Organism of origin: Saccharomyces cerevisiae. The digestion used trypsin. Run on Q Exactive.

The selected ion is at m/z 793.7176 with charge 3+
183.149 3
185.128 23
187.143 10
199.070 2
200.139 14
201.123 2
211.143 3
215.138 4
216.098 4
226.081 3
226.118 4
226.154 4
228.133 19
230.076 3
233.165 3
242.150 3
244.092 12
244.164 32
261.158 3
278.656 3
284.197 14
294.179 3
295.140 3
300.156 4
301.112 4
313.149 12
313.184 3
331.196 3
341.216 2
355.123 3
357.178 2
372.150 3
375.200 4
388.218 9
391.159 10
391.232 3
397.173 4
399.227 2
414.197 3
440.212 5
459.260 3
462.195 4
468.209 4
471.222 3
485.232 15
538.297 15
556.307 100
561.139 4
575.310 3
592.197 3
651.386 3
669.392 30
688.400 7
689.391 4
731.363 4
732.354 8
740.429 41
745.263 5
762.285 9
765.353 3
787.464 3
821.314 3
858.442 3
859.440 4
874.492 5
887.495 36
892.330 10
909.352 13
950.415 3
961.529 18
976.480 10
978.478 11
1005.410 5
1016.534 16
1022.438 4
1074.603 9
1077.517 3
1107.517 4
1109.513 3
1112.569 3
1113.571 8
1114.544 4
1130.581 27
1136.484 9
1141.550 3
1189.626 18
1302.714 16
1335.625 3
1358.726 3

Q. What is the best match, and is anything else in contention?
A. ALDNAC[Methylthio]GAFININEFALPAGSPK, confident, 99%

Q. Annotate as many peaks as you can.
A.
183.149 LP-CO internal
185.128 b2
200.139 IN-CO internal
211.143 LP internal
216.098 AGS internal
226.081 NE-H2O internal
226.118 PAG internal
226.154 y2-H2O
228.133 IN internal
230.076 DN internal
233.165 FI-CO internal
244.092 NE internal
244.164 y2
261.158 FI internal
278.656 y6++
300.156 b3
301.112 DNA internal
313.149 PAGS internal
313.184 y3-H2O
331.196 y3
341.216 INI internal
357.178 INE internal
375.200 FIN internal
388.218 y4
391.159 NEF internal
397.173 b4-NH3
414.197 b4
459.260 y5
462.195 NEFA internal
468.209 b5-NH3
471.222 NINE internal
485.232 b5
538.297 y6-H2O
556.307 y6
651.386 y7-H2O
669.392 y7
740.429 y8
745.263 b8-NH3
762.285 b8
887.495 y9
892.330 b9-NH3
909.352 b9
1005.410 b10-NH3
1016.534 y10
1022.438 b10
1112.569 y11-H2O
1130.581 y11
1136.484 b11